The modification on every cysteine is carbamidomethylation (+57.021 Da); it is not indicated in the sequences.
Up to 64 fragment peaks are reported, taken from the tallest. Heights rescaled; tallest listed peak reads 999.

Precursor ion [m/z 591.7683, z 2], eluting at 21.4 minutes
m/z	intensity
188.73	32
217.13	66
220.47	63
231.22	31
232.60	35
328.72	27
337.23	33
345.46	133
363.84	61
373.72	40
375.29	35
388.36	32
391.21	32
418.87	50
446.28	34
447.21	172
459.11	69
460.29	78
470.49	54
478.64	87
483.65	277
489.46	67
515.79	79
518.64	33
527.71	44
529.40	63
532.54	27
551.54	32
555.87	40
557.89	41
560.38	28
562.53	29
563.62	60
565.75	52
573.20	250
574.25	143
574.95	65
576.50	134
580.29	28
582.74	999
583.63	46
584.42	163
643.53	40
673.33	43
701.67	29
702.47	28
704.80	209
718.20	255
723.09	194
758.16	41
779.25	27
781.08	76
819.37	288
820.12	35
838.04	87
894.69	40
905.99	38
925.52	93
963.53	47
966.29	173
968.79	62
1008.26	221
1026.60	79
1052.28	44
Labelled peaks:
460.29,y4
718.20,y6
819.37,y7
966.29,y8
483.65,y8++
217.13,b2
723.09,b6
838.04,b7
1008.26,b9
447.21,b4-H2O
582.74,p-H2O++
Potential peptides:
#1 TDFTEEDGIR: 99%
Modified residues: none | Molecular formula: C49H75N13O21 | Theoretical neutral mass: 1181.5200 Da | Share of listed intensity explained: 47% | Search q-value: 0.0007 | Neutral mass: 1181.522 Da | Residues the ladder does not order: T1-D2, G8-I9

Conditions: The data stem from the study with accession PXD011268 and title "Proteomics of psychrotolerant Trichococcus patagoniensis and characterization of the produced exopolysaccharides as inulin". Sample source (organism): Trichococcus patagoniensis. Sample conditions: strain: DSM 18806T; material: cells; treatment: growth at 30 °C; extract: French press lysate, in-gel tryptic digest; fraction: gel slice b. The proteins underwent trypsin digestion. Data were collected with CID fragmentation on LTQ Orbitrap. Fragment masses are of low resolution, good to about 0.5 m/z.